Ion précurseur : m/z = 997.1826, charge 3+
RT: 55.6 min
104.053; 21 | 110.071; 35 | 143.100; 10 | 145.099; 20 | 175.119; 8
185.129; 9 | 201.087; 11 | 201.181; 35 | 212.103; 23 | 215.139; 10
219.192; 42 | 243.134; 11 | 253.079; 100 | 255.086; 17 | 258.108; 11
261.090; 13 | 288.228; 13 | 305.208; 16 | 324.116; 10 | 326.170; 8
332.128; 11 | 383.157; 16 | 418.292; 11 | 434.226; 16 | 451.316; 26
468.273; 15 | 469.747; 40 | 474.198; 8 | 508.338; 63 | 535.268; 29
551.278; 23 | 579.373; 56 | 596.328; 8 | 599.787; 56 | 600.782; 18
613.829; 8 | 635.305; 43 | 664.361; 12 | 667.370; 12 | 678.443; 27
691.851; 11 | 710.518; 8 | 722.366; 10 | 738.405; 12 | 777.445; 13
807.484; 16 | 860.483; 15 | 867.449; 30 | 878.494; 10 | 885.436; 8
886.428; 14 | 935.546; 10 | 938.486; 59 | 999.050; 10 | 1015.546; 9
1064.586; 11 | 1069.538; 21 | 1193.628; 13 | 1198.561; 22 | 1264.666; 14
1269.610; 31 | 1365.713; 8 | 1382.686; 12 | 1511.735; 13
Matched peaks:
104.053	imm M
332.128	int. EAM
451.316	y1
468.273	b1
508.338	y2
579.373	y3
596.328	b3
667.370	b4
678.443	y4
738.405	b5
807.484	y5
867.449	b6
935.546	y6
938.486	b7
1064.586	y7
1069.538	b8
1193.628	y8
1198.561	b9
1264.666	y9
1269.610	b10
1365.713	y10
1382.686	b11
1511.735	b12
Candidate: (itraq8)-YGAAAEAMEAIELTAEEQEVAGK(itraq8) (confidence 99%)
Mods: an iTRAQ 8-plex tag on the N-terminus and an iTRAQ 8-plex tag on K23 | Error: +1.6 ppm | Matched intensity: 39% | Bond coverage: 21 of 22 | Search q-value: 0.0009 | Residues whose order the peaks leave open: G2-A3

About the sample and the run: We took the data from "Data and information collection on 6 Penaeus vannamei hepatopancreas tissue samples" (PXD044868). The biological material was derived from Penaeus vannamei. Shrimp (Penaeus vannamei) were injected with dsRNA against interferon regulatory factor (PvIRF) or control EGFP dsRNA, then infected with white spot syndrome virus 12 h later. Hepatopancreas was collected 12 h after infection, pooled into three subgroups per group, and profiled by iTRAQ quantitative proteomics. Experimental condition: material: hepatopancreas; treatment: white spot syndrome virus infection; time: 12 h post infection. Proteins were proteolysed with trypsin. For these measurements the instrument was Q Exactive HF.